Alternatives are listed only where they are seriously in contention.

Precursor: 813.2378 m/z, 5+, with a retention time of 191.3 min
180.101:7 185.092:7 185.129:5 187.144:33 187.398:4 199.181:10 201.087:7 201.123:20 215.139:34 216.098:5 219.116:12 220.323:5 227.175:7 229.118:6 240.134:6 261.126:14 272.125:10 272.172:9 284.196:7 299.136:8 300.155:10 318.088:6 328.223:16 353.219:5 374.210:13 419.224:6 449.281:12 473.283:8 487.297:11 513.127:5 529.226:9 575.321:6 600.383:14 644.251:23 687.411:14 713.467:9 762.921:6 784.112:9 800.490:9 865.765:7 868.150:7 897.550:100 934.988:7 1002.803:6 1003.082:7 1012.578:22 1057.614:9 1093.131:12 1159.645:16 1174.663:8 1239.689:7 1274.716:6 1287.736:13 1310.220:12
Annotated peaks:
185.092	internal-PS
185.129	internal-IA
187.144	a2
199.181	internal-LL-CO
201.087	internal-AE
201.123	internal-SL
215.139	b2
216.098	internal-NT
227.175	internal-LL
229.118	internal-DI
261.126	internal-IM[+15.9949]
272.125	internal-AAE
272.172	y2
299.136	internal-PSN
300.155	internal-DIA
328.223	b3
374.210	internal-LIM[+15.9949]
449.281	y8^2
487.297	y4
529.226	internal-PSNTE
600.383	y5
644.251	internal-PSNTED
687.411	b6
713.467	y6
897.550	y8
1012.578	y9
1057.614	y18^2
1093.131	y19^2
1159.645	y10
1174.663	y20^2
1287.736	y11
1310.220	y23^2
Suggested sequence: TLLIM[+15.9949]VPSNTEDIAAEYATLLKELEKFDPSLLSKPR
Certainty: probable
Mods: oxidation on M5
Monoisotopic mass: 4061.1646 Da
Precursor error: -3.0 ppm
Explained intensity: 77%
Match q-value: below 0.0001
From protein: GTPase Obg (obg, Q8KAF0)
Protein positions: 240-275
Observed mass: 4061.153 Da
Residues whose order the peaks leave open: T1-L2, I4-V6, P7-I13, A14-E16, T19-E25, P29-S30, S33-K34, P35-R36

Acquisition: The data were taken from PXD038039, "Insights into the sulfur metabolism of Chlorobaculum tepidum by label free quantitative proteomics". organism=Chlorobaculum tepidum TLS. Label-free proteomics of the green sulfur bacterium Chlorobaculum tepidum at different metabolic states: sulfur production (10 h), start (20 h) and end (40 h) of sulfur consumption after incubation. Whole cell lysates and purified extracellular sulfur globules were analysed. Experimental condition: material: whole cell lysate; time: 40 hours post incubation. Digested with trypsin. Method used for fragmentation: HCD.